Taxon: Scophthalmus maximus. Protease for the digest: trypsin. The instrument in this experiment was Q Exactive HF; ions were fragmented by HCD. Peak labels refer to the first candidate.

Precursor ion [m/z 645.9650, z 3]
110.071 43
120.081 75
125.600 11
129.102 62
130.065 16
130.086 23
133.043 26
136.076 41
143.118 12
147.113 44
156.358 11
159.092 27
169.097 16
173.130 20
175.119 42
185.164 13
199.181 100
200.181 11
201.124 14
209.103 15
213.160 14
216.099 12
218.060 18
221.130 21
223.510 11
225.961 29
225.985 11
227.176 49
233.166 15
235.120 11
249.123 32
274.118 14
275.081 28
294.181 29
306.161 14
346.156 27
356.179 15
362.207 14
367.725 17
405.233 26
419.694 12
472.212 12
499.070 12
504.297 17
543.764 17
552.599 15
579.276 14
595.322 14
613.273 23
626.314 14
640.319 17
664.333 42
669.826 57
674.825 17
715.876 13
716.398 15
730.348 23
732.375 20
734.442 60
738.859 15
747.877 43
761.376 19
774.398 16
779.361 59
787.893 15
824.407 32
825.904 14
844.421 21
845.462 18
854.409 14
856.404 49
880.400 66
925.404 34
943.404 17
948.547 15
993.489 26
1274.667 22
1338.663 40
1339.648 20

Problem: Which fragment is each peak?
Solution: immonium H 110.071 | immonium F 120.081 | immonium C(cam) 133.043 | immonium W 159.092 | y1+ 175.119 | b2+ 209.103 | y2+ 306.161 | b3+ 356.179 | y3+ 405.233 | b8++ 472.212 | y4+ 504.297 | b10++ 579.276 | b5+ 613.273 | y5+ 664.333 | y6+ 779.361 | y7+ 880.400 | b8-H2O+ 925.404 | b8+ 943.404 | y8+ 993.489

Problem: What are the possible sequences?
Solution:
#1 AHFEQWGSLTDC(+57.02)VVMR [99%]